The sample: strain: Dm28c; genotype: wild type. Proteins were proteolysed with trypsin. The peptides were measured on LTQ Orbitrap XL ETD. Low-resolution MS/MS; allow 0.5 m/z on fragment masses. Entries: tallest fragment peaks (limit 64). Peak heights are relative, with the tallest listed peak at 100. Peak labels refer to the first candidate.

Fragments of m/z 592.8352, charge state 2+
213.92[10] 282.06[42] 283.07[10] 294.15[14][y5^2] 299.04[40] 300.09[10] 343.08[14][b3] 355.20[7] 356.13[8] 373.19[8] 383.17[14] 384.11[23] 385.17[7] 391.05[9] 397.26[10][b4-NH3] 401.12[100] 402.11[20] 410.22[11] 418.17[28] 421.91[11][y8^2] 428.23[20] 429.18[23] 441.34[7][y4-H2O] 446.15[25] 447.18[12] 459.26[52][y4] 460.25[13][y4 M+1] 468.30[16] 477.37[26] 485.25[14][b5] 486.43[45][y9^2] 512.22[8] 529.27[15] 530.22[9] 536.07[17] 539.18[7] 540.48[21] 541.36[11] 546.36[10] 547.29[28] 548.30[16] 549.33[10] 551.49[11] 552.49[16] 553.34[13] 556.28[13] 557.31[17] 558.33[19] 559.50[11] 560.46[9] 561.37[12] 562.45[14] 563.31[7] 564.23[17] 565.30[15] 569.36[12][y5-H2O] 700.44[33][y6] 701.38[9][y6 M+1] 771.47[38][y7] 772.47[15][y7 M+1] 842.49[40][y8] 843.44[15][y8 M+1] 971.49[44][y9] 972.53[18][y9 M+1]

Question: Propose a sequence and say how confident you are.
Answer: NVEAAIKPNTK - 99%

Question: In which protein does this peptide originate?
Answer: plant cystathionine gamma-synthase (TCDM_00169, V5DUQ5), residues 151 to 161.

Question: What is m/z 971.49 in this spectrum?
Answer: At m/z 971.49 the ion is y9, which denotes the last 9 residues (EAAIKPNTK), charge 1+.

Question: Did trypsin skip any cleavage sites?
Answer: None present.

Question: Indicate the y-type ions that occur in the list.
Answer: y4, y5, y6, y7, y8 and y9.